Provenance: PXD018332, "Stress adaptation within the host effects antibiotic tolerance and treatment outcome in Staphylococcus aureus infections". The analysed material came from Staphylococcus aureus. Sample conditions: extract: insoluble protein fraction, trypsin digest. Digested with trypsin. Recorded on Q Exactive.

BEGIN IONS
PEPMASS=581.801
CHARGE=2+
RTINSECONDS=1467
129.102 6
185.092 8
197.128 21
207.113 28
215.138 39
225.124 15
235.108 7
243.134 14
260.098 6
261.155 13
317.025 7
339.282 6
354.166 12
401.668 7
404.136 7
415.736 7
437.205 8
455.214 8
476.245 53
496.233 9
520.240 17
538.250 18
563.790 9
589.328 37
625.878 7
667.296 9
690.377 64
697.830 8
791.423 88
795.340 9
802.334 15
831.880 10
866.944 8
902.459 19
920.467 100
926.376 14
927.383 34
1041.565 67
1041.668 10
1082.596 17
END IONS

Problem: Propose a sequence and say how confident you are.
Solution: EIETTLSQNK
Assignment confidence: confident

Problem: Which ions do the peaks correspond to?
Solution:
129.10,y1-H2O
215.14,a2
225.12,b2-H2O
243.13,b2
261.16,y2
354.17,b3-H2O
455.21,b4-H2O
476.25,y4
589.33,y5
690.38,y6
791.42,y7
920.47,y8

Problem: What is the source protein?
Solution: Valine--tRNA ligase (valS, Q931Q1), residues 758 to 767.